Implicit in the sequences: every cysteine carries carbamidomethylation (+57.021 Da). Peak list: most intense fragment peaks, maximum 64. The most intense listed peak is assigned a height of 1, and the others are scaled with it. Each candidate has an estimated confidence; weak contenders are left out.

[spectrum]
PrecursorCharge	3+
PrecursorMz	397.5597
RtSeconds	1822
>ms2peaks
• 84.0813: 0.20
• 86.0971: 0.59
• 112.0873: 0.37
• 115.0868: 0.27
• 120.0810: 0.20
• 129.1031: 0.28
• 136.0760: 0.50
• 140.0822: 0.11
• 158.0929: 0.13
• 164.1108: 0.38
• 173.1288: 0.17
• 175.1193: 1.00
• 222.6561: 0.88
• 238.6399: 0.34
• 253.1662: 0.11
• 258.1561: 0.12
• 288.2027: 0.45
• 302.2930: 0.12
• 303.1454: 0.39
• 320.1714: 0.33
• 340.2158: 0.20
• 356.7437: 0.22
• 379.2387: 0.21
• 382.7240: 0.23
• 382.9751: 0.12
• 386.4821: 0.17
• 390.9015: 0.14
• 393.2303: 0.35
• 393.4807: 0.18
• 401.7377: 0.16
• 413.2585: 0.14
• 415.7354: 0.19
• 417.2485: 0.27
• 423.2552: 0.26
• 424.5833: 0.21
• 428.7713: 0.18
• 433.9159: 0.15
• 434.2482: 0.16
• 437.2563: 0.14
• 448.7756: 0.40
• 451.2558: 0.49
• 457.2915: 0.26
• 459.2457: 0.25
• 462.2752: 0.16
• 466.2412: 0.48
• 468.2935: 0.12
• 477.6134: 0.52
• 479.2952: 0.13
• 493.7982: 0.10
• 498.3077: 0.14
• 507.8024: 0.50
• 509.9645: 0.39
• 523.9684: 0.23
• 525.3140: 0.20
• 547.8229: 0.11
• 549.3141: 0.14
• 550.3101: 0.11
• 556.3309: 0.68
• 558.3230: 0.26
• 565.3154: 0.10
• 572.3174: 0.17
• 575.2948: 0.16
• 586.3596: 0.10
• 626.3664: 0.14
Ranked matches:
1. RTPLGTVYQR, 0.99
Error: +0.4 ppm | Bond coverage: 6 of 9 | Stretches of unproven order: R1-T2, P3-L4, Y8-Q9
Marked peaks:
- 86.0971: imm(L/I)
- 112.0873: imm(R-NH3)
- 136.0760: imm(Y)
- 158.0929: y1-NH3
- 175.1193: y1
- 258.1561: b2
- 466.2412: y3
- 468.2935: b4
- 525.3140: b5
- 565.3154: y4
- 626.3664: b6

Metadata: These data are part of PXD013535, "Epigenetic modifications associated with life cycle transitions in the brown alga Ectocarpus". The sample material stems from Ectocarpus siliculosus. Peptides were generated by digestion with trypsin. Measured on Q Exactive HF-X (HCD).